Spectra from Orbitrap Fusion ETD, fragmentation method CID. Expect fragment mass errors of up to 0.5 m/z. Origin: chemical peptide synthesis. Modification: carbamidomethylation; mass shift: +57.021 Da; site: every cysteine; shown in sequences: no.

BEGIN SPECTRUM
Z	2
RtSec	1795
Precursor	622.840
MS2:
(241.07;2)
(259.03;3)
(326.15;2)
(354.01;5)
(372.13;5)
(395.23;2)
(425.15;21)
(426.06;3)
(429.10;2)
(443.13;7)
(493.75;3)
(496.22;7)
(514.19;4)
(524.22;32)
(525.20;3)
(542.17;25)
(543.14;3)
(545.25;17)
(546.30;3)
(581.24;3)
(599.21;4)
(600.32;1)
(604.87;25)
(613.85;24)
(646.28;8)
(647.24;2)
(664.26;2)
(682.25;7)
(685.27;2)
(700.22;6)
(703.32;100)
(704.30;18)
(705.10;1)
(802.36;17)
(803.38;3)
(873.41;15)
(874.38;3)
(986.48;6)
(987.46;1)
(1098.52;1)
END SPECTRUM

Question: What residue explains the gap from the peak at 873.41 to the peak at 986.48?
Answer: The peaks are 113.07 apart, matching leucine or isoleucine (L/I) with residue mass 113.08.

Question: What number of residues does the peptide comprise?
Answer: The peptide has 12 residues.

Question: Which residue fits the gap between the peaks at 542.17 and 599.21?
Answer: The residue mass of glycine (G) is 57.02, which matches the gap of 57.04.

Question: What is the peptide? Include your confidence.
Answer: EEIAVGTPSTLK
Confidence in the match: very strong, 99%

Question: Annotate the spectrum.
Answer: 545.25 y(5), 646.28 y(6), 703.32 y(7), 802.36 y(8), 873.41 y(9), 986.48 y(10), 493.75 y(10)++, 259.03 b(2), 372.13 b(3), 443.13 b(4), 542.17 b(5), 599.21 b(6), 700.22 b(7), 685.27 y(7)-H2O, 241.07 b(2)-H2O, 354.01 b(3)-H2O, 425.15 b(4)-H2O, 524.22 b(5)-H2O, 581.24 b(6)-H2O, 682.25 b(7)-H2O, 514.19 a(5), 613.85 precursor-H2O++, 543.14 b(5) 13C, 546.30 y(5) 13C, 600.32 b(6) 13C, 647.24 y(6) 13C, 704.30 y(7) 13C, 803.38 y(8) 13C, 874.38 y(9) 13C, 987.46 y(10) 13C

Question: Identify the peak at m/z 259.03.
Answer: The ion b(2) accounts for m/z 259.03: the first 2 residues (EE), charge 1+.

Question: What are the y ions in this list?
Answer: y5, y6, y7, y8, y9 and y10.